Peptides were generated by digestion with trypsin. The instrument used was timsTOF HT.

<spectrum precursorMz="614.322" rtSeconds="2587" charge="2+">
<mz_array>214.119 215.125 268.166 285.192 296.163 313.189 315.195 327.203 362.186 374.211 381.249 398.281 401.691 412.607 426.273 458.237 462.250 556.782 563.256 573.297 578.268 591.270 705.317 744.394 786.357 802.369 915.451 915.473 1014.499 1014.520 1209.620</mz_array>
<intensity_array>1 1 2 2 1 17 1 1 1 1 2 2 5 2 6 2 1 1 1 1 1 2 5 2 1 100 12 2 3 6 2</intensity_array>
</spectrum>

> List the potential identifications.
VNVIPNTEGER, probability 99%

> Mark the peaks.
214.119 [b2], 285.192 [a3], 296.163 [b3-NH3], 313.189 [b3], 327.203 [internal-NVI], 401.691 [y7^2], 426.273 [b4], 458.237 [y8^2], 591.270 [y5], 705.317 [y6], 802.369 [y7], 915.451 [y8], 1014.520 [y9]